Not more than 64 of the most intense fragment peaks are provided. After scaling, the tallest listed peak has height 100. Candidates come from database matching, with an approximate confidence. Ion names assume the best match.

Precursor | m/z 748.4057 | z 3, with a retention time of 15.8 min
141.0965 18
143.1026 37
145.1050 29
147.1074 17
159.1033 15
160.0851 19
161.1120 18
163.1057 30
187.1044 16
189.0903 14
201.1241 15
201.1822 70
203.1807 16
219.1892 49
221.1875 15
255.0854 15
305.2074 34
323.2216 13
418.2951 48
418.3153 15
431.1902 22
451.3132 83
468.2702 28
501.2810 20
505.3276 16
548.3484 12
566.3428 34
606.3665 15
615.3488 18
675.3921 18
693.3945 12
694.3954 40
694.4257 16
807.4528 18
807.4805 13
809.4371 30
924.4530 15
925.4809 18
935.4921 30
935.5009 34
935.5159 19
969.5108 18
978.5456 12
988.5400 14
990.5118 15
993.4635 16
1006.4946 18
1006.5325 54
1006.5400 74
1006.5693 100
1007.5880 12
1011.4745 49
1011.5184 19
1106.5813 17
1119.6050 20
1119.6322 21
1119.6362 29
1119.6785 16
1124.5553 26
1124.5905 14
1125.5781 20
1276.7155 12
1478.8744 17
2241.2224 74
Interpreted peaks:
y1 451.3132
y2 566.3428
y4 694.3954
y5 809.4371
y6 924.4530
y7 1011.4745
y8 1124.5905
b1 418.2951
b2 505.3276
b3 606.3665
b5 807.4528
b6 935.5159
b7 1006.5400
b8 1119.6322
y7-H2O 993.4635
y8-H2O 1106.5813
b4-H2O 675.3921
b7-H2O 988.5400
a7 978.5456
int. TSNQ 431.1902
Sequence: [iTRAQ8plex]-LSTSNQAILSDN[Deamidated]GADK[iTRAQ8plex]
Assignment confidence: almost certain
Calculated monoisotopic mass: 2242.1902 Da; Precursor mass error: +2.2 ppm; Cleavages seen: 13 of 15; Precursor neutral mass: 2242.195 Da; Order taken from the database: S4-N5, G13-A14

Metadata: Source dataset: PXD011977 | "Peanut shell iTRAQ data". This one is from Arachis hypogaea. Recorded for this sample: run type: fraction series; material: shell; extract: high-pH reversed-phase peptide fraction; itraq channels: mixed treatment conditions. Cleavage enzyme: trypsin. Mass spectrometer used: TripleTOF 5600.